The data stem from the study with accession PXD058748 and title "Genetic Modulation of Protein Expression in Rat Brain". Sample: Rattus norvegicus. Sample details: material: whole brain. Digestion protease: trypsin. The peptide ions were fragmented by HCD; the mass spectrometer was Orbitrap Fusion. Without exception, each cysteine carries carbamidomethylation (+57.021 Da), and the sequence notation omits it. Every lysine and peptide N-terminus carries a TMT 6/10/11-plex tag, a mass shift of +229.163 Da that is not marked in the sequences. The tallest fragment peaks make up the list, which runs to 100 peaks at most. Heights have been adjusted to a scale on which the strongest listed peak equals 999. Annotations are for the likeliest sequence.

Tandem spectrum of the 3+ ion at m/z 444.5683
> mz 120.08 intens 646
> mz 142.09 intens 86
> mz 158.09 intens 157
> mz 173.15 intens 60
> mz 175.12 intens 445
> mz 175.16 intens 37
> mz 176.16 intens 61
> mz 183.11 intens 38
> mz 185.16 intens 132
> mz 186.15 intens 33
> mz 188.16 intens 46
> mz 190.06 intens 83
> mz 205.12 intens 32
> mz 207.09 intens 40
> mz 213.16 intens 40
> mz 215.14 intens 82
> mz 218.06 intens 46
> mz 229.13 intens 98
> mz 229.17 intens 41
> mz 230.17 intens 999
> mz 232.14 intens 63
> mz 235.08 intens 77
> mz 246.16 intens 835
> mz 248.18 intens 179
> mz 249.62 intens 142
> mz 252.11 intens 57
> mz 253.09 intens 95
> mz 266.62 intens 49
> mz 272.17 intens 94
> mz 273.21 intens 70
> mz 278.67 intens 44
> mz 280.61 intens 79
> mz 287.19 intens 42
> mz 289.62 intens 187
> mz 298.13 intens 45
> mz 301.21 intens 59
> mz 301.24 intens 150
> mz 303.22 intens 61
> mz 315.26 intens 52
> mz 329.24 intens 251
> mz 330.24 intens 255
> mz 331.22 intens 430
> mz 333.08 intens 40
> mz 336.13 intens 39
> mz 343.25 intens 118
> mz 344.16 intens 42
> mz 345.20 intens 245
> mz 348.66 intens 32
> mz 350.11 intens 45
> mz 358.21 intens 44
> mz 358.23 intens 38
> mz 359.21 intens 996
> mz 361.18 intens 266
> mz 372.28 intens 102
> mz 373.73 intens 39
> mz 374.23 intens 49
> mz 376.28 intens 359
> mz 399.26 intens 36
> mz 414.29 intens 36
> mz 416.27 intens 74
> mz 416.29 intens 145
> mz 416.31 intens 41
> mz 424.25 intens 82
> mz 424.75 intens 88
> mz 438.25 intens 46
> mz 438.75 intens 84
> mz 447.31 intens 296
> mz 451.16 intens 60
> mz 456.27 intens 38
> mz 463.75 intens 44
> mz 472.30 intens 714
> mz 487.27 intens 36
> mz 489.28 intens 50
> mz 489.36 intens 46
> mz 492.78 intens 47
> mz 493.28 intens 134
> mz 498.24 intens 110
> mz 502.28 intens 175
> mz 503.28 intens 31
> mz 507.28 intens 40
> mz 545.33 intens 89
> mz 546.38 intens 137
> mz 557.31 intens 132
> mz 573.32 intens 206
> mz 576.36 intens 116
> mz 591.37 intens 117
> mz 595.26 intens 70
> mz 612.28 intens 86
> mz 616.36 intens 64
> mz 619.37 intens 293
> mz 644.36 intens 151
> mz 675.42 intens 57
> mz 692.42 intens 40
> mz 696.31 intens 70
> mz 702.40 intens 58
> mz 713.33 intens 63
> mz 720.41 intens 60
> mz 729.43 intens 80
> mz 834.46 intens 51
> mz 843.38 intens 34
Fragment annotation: 120.08 [immonium F]; 158.09 [y1-NH3]; 175.12 [y1]; 229.13 [y2-NH3]; 230.17 [cleaved tag]; 246.16 [y2]; 249.62 [y4^2]; 252.11 [int NH]; 253.09 [int HD]; 298.13 [y5-NH3^2]; 331.22 [a1]; 344.16 [y3-NH3]; 348.66 [y6-NH3^2]; 359.21 [b1]; 361.18 [y3]; 472.30 [b2]; 498.24 [y4]; 591.37 [a3]; 595.26 [y5-NH3]; 612.28 [y5]; 619.37 [b3]; 692.42 [a4]; 696.31 [y6-NH3]; 702.40 [b4-H2O]; 713.33 [y6]; 720.41 [b4]; 834.46 [b5]; 843.38 [y7-NH3]
Putative peptide: ELFTNHDAR (confidence 99%)
Formula: C55[13C]4H91N16[15N]O18 | Calculated monoisotopic mass: 1330.6833 Da | Precursor error: -0.1 ppm | Bond coverage: 8 of 8 | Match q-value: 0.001 | Organism: Rattus norvegicus | Measured neutral mass: 1330.683 Da